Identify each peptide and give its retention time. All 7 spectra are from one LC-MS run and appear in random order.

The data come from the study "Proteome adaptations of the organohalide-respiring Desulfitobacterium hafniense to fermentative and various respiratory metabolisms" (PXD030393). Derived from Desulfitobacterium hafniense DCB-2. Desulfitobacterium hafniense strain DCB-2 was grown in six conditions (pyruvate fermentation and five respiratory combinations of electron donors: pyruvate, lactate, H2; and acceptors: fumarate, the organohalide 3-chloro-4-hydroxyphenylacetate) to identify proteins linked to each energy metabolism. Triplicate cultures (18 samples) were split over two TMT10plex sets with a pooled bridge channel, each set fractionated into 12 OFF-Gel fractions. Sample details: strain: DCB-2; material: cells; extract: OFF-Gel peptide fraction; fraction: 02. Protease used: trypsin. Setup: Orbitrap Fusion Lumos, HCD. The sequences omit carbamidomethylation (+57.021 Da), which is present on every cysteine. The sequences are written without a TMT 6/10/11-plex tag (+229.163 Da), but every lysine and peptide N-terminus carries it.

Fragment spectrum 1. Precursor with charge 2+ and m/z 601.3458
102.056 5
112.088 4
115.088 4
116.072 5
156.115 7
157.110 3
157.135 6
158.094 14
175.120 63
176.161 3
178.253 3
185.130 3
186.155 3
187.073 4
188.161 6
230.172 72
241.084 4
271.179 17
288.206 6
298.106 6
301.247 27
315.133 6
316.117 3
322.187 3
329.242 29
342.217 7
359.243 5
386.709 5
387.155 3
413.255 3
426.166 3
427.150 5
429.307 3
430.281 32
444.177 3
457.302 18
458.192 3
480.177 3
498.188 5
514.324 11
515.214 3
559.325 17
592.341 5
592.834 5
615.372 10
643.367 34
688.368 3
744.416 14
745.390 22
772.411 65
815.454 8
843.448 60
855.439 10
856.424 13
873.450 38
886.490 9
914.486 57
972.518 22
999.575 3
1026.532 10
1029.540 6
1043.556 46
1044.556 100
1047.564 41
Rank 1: VQGEEAALR (confidence 99%)
What each peak is:
102.056 5 E immonium
112.088 4 R-NH3 immonium
115.088 4 n/a
116.072 5 n/a
156.115 7 n/a
157.110 3 y_1-H2O
157.135 6 int(AL-CO)
158.094 14 y_1-NH3
175.120 63 y_1
176.161 3 n/a
178.253 3 n/a
185.130 3 int(AL)
186.155 3 n/a
187.073 4 int(GE)
188.161 6 n/a
230.172 72 whole tag
241.084 4 n/a
271.179 17 y_2-NH3
288.206 6 y_2
298.106 6 int(GEE-H2O)
301.247 27 a_1
315.133 6 int(QGE)
316.117 3 int(GEE)
322.187 3 n/a
329.242 29 b_1
342.217 7 y_3-NH3
359.243 5 y_3
386.709 5 n/a
387.155 3 int(GEEA)
413.255 3 y_4-NH3
426.166 3 n/a
427.150 5 n/a
429.307 3 a_2
430.281 32 y_4
444.177 3 int(QGEE)
457.302 18 b_2
458.192 3 n/a
480.177 3 n/a
498.188 5 n/a
514.324 11 b_3
515.214 3 n/a
559.325 17 y_5
592.341 5 parent-H2O++
592.834 5 parent-NH3++
615.372 10 a_4
643.367 34 b_4
688.368 3 y_6
744.416 14 a_5
745.390 22 y_7
772.411 65 b_5
815.454 8 a_6
843.448 60 b_6
855.439 10 y_8-H2O
856.424 13 y_8-NH3
873.450 38 y_8
886.490 9 a_7
914.486 57 b_7
972.518 22 n/a
999.575 3 n/a
1026.532 10 n/a
1029.540 6 n/a
1043.556 46 n/a
1044.556 100 n/a
1047.564 41 n/a
tR = 61.0 min

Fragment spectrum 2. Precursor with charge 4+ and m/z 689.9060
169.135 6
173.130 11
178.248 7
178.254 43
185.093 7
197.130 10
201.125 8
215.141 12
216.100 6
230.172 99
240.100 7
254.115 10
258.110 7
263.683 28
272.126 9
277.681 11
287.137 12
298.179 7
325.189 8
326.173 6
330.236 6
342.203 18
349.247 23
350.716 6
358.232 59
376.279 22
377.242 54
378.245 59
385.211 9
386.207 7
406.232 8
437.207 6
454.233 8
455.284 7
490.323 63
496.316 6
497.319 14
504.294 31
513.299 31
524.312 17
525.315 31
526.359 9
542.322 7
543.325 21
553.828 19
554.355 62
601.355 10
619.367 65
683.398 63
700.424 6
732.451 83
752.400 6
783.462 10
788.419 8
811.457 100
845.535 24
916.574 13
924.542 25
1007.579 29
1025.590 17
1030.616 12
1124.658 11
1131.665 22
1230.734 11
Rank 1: QPVEQITVSTTLVTNAILENK (confidence 99%)
What each peak is:
169.135 6 int(PV-CO)
173.130 11 int(TV-CO)
178.248 7 n/a
178.254 43 n/a
185.093 7 n/a
197.130 10 int(PV)
201.125 8 int(TV)
215.141 12 int(IT)
216.100 6 int(TN)
230.172 99 whole tag
240.100 7 int(EQ-H2O)
254.115 10 n/a
258.110 7 int(EQ)
263.683 28 n/a
272.126 9 n/a
277.681 11 n/a
287.137 12 int(TNA)
298.179 7 n/a
325.189 8 n/a
326.173 6 int(PVE)
330.236 6 a_1
342.203 18 n/a
349.247 23 n/a
350.716 6 n/a
358.232 59 b_1
376.279 22 y_1
377.242 54 n/a
378.245 59 n/a
385.211 9 n/a
386.207 7 int(VTNA)
406.232 8 n/a
437.207 6 n/a
454.233 8 int(PVEQ)
455.284 7 b_2
490.323 63 y_2
496.316 6 n/a
497.319 14 n/a
504.294 31 n/a
513.299 31 n/a
524.312 17 n/a
525.315 31 n/a
526.359 9 a_3
542.322 7 n/a
543.325 21 n/a
553.828 19 n/a
554.355 62 b_3
601.355 10 y_3-H2O
619.367 65 y_3
683.398 63 b_4
700.424 6 n/a
732.451 83 y_4
752.400 6 n/a
783.462 10 a_5
788.419 8 n/a
811.457 100 b_5
845.535 24 y_5
916.574 13 y_6
924.542 25 b_6
1007.579 29 b_7-H2O
1025.590 17 b_7
1030.616 12 y_7
1124.658 11 b_8
1131.665 22 y_8
1230.734 11 y_9
tR = 121.9 min

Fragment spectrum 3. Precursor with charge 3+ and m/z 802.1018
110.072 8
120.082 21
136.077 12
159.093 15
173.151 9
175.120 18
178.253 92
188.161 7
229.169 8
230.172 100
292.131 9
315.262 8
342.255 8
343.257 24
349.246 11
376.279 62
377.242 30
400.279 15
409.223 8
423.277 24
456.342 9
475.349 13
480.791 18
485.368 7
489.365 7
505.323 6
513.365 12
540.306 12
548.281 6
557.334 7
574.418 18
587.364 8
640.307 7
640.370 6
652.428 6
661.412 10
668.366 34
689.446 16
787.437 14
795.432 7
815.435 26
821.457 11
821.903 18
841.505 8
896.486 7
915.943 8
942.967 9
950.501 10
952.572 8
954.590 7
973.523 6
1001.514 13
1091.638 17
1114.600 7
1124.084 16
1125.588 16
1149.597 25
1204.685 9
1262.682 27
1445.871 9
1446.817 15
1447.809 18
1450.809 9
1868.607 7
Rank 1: FYQFWINTDDRDVVK (confidence 99%)
What each peak is:
110.072 8 n/a
120.082 21 F immonium
136.077 12 Y immonium
159.093 15 W immonium
173.151 9 n/a
175.120 18 n/a
178.253 92 n/a
188.161 7 n/a
229.169 8 n/a
230.172 100 whole tag
292.131 9 n/a
315.262 8 n/a
342.255 8 n/a
343.257 24 n/a
349.246 11 a_1
376.279 62 y_1
377.242 30 b_1
400.279 15 n/a
409.223 8 n/a
423.277 24 y_5++
456.342 9 n/a
475.349 13 y_2
480.791 18 y_6++
485.368 7 n/a
489.365 7 n/a
505.323 6 n/a
513.365 12 n/a
540.306 12 b_2
548.281 6 n/a
557.334 7 n/a
574.418 18 y_3
587.364 8 n/a
640.307 7 n/a
640.370 6 a_3
652.428 6 n/a
661.412 10 n/a
668.366 34 b_3
689.446 16 y_4
787.437 14 a_4
795.432 7 y_11++
815.435 26 b_4
821.457 11 n/a
821.903 18 n/a
841.505 8 n/a
896.486 7 n/a
915.943 8 b_12++
942.967 9 n/a
950.501 10 n/a
952.572 8 n/a
954.590 7 n/a
973.523 6 a_5
1001.514 13 b_5
1091.638 17 n/a
1114.600 7 b_6
1124.084 16 n/a
1125.588 16 n/a
1149.597 25 n/a
1204.685 9 n/a
1262.682 27 n/a
1445.871 9 n/a
1446.817 15 n/a
1447.809 18 n/a
1450.809 9 n/a
1868.607 7 n/a
tR = 106.5 min

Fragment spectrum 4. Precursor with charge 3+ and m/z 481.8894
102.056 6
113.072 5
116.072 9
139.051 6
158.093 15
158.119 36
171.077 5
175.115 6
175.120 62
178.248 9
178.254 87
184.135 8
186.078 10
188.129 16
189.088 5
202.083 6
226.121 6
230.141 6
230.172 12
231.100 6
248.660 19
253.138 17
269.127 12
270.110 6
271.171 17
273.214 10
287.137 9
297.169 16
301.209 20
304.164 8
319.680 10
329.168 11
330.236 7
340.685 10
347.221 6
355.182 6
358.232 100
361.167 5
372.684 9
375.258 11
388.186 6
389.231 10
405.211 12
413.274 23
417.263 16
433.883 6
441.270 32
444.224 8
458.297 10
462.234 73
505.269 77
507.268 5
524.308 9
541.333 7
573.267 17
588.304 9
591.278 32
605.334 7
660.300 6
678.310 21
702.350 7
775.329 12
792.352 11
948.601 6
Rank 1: AGM[Oxidation]M[Oxidation]NSEGTER (confidence 99%)
What each peak is:
102.056 6 E immonium
113.072 5 n/a
116.072 9 n/a
139.051 6 n/a
158.093 15 y_1-NH3
158.119 36 n/a
171.077 5 n/a
175.115 6 n/a
175.120 62 y_1
178.248 9 n/a
178.254 87 n/a
184.135 8 n/a
186.078 10 n/a
188.129 16 n/a
189.088 5 n/a
202.083 6 int(NS)
226.121 6 n/a
230.141 6 n/a
230.172 12 whole tag
231.100 6 int(TE)
248.660 19 n/a
253.138 17 n/a
269.127 12 n/a
270.110 6 n/a
271.171 17 n/a
273.214 10 a_1
287.137 9 y_2-NH3
297.169 16 n/a
301.209 20 b_1
304.164 8 y_2
319.680 10 n/a
329.168 11 n/a
330.236 7 a_2
340.685 10 n/a
347.221 6 n/a
355.182 6 n/a
358.232 100 b_2
361.167 5 n/a
372.684 9 n/a
375.258 11 n/a
388.186 6 y_3-NH3
389.231 10 n/a
405.211 12 y_3
413.274 23 n/a
417.263 16 n/a
433.883 6 n/a
441.270 32 b_3-CH4SO
444.224 8 y_4-H2O
458.297 10 n/a
462.234 73 y_4
505.269 77 b_3
507.268 5 n/a
524.308 9 n/a
541.333 7 n/a
573.267 17 y_5-H2O
588.304 9 b_4-CH4SO
591.278 32 y_5
605.334 7 n/a
660.300 6 y_6-H2O
678.310 21 y_6
702.350 7 b_5-CH4SO
775.329 12 y_7-NH3
792.352 11 y_7
948.601 6 n/a
tR = 35.8 min

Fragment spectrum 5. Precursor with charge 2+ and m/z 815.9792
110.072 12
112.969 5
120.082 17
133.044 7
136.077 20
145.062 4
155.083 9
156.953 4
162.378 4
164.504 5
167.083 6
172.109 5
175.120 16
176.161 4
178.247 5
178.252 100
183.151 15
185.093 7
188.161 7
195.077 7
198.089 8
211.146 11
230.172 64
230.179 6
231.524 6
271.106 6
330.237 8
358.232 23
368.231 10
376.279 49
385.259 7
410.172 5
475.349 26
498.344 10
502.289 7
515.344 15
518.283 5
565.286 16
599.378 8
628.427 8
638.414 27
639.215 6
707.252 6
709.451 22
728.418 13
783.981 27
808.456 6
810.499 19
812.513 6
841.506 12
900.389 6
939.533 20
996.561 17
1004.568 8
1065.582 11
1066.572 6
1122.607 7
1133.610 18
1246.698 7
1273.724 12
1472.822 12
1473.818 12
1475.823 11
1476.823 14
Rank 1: QLQELYELPLR (confidence 99%)
What each peak is:
110.072 12 n/a
112.969 5 n/a
120.082 17 n/a
133.044 7 n/a
136.077 20 Y immonium
145.062 4 n/a
155.083 9 n/a
156.953 4 n/a
162.378 4 n/a
164.504 5 n/a
167.083 6 n/a
172.109 5 n/a
175.120 16 y_1
176.161 4 n/a
178.247 5 n/a
178.252 100 n/a
183.151 15 n/a
185.093 7 n/a
188.161 7 n/a
195.077 7 n/a
198.089 8 n/a
211.146 11 n/a
230.172 64 whole tag
230.179 6 n/a
231.524 6 n/a
271.106 6 n/a
330.237 8 a_1
358.232 23 b_1
368.231 10 y_3-NH3
376.279 49 n/a
385.259 7 y_3
410.172 5 n/a
475.349 26 n/a
498.344 10 y_4
502.289 7 n/a
515.344 15 n/a
518.283 5 n/a
565.286 16 n/a
599.378 8 b_3
628.427 8 n/a
638.414 27 n/a
639.215 6 n/a
707.252 6 n/a
709.451 22 n/a
728.418 13 b_4
783.981 27 n/a
808.456 6 n/a
810.499 19 n/a
812.513 6 n/a
841.506 12 b_5
900.389 6 n/a
939.533 20 n/a
996.561 17 n/a
1004.568 8 b_6
1065.582 11 n/a
1066.572 6 n/a
1122.607 7 n/a
1133.610 18 b_7
1246.698 7 b_8
1273.724 12 y_10
1472.822 12 n/a
1473.818 12 n/a
1475.823 11 n/a
1476.823 14 n/a
tR = 103.9 min

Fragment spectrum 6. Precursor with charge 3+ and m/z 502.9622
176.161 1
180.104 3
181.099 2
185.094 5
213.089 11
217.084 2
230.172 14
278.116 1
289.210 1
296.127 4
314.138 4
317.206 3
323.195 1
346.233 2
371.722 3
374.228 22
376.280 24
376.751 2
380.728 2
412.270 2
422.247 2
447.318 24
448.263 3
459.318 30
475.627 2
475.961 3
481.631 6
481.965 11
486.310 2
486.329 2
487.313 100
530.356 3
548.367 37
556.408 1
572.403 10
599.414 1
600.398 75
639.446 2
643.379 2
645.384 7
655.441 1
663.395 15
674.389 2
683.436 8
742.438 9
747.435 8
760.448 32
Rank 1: SGIIM[Oxidation]PDTAK (confidence 99%)
What each peak is:
176.161 1 n/a
180.104 3 n/a
181.099 2 n/a
185.094 5 int(PD-CO)
213.089 11 int(PD)
217.084 2 int(DT)
230.172 14 whole tag
278.116 1 n/a
289.210 1 a_1
296.127 4 int(PDT-H2O)
314.138 4 int(PDT)
317.206 3 b_1
323.195 1 y_4-H2O++
346.233 2 a_2
371.722 3 y_5-H2O++
374.228 22 b_2
376.280 24 y_1
376.751 2 n/a
380.728 2 y_5++
412.270 2 n/a
422.247 2 n/a
447.318 24 y_2
448.263 3 n/a
459.318 30 a_3
475.627 2 n/a
475.961 3 n/a
481.631 6 parent-CH4SO+++
481.965 11 n/a
486.310 2 n/a
486.329 2 n/a
487.313 100 b_3
530.356 3 y_3-H2O
548.367 37 y_3
556.408 1 n/a
572.403 10 a_4
599.414 1 n/a
600.398 75 b_4
639.446 2 n/a
643.379 2 n/a
645.384 7 y_4-H2O
655.441 1 n/a
663.395 15 y_4
674.389 2 n/a
683.436 8 b_5-CH4SO
742.438 9 y_5-H2O
747.435 8 b_5
760.448 32 y_5
tR = 72.7 min

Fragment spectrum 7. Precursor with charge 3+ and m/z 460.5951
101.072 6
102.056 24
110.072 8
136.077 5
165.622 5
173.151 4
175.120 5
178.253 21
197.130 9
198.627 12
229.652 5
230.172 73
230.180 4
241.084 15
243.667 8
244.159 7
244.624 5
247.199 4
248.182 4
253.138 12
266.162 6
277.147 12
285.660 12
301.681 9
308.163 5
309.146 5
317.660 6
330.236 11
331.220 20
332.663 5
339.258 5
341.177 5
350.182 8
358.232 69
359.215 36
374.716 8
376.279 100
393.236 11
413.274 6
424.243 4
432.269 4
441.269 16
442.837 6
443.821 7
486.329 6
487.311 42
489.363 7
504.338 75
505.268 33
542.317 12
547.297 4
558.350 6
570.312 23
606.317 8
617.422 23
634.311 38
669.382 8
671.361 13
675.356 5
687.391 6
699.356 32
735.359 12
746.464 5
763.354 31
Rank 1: QM[Oxidation]EELQK (confidence 99%)
What each peak is:
101.072 6 Q immonium
102.056 24 E immonium
110.072 8 n/a
136.077 5 n/a
165.622 5 n/a
173.151 4 n/a
175.120 5 n/a
178.253 21 n/a
197.130 9 n/a
198.627 12 n/a
229.652 5 n/a
230.172 73 whole tag
230.180 4 n/a
241.084 15 n/a
243.667 8 n/a
244.159 7 y_2-NH3++
244.624 5 n/a
247.199 4 n/a
248.182 4 n/a
253.138 12 n/a
266.162 6 n/a
277.147 12 n/a
285.660 12 n/a
301.681 9 n/a
308.163 5 n/a
309.146 5 n/a
317.660 6 n/a
330.236 11 a_1
331.220 20 n/a
332.663 5 n/a
339.258 5 n/a
341.177 5 n/a
350.182 8 n/a
358.232 69 b_1
359.215 36 n/a
374.716 8 n/a
376.279 100 y_1
393.236 11 n/a
413.274 6 n/a
424.243 4 n/a
432.269 4 n/a
441.269 16 b_2-CH4SO
442.837 6 n/a
443.821 7 n/a
486.329 6 y_2-H2O
487.311 42 y_2-NH3
489.363 7 n/a
504.338 75 y_2
505.268 33 b_2
542.317 12 n/a
547.297 4 n/a
558.350 6 n/a
570.312 23 b_3-CH4SO
606.317 8 a_3
617.422 23 y_3
634.311 38 b_3
669.382 8 n/a
671.361 13 n/a
675.356 5 n/a
687.391 6 n/a
699.356 32 b_4-CH4SO
735.359 12 a_4
746.464 5 y_4
763.354 31 b_4
tR = 59.0 min